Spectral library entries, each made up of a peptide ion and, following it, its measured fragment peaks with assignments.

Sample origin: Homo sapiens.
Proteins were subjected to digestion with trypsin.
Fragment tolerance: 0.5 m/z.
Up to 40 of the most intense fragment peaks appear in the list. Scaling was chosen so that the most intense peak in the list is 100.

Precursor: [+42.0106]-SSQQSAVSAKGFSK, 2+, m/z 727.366
129.10  100.0 <y1-H2O>
130.11  20.3
147.03  22.3 <y1>
157.07  13.8
175.11  25.0
199.07  22.6 <b2-H2O>
212.10  14.7
216.12  34.0 <y2-H2O>
226.09  20.5
230.10  18.3
234.12  28.5 <y2>
244.13  41.0
258.10  15.7
309.17  14.7
327.13  17.6 <b3-H2O>
345.13  19.2 <b3>
363.16  13.0 <y3-H2O or y7^2>
473.24  15.2 <b4>
610.16  14.4
613.19  15.6 <b6-H2O>
614.37  14.1
618.23  23.7
662.36  13.2
699.38  14.3
703.79  16.0
705.41  13.8
709.29  18.9
710.42  13.7
716.67  15.5
717.91  20.4
718.40  41.5 <prec-H2O^2>
718.91  25.8
719.34  15.7
721.95  15.7
722.89  14.5
724.37  28.2 <y7>
823.43  24.3 <y8>
894.47  20.4 <y9>
981.55  44.3 <y10>
982.56  18.0 <y10 iso1>
Reliability: near certain